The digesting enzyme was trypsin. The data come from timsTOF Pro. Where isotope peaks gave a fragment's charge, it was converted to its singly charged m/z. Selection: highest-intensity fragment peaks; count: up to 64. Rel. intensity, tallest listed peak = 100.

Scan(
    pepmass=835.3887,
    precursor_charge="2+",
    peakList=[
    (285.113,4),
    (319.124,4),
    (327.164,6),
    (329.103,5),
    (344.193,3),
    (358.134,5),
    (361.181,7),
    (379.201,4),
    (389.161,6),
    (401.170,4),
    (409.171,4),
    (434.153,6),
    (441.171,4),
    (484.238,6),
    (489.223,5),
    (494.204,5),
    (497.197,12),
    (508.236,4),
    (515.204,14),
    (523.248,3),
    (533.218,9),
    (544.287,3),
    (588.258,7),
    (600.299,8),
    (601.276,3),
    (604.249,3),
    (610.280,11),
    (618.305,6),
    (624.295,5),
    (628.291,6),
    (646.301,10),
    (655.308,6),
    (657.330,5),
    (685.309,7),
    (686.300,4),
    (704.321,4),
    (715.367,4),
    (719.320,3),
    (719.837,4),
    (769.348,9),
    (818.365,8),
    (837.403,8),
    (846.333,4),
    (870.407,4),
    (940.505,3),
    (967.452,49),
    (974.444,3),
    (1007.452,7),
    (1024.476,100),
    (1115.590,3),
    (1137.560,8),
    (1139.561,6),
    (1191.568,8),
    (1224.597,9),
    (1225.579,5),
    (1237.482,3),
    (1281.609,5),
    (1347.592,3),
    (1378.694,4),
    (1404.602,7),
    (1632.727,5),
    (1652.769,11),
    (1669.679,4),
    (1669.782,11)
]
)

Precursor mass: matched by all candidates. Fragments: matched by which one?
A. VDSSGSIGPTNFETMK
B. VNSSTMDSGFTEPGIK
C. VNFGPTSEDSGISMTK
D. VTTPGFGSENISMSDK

Answer: A

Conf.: 0.99
Peak annotations: SSGS internal (319.124) | y3 (379.201) | b4 (389.161) | y8^2+ (484.238) | y4 (508.236) | b6-H2O (515.204) | b6 (533.218) | a7 (618.305) | b7-H2O (628.291) | b7 (646.301) | y5 (655.308) | b8-H2O (685.309) | y14-NH3^2+ (719.837) | y6 (769.348) | y7 (870.407) | y8 (967.452) | y9-NH3 (1007.452) | y9 (1024.476) | y10 (1137.560) | y11 (1224.597) | y12 (1281.609)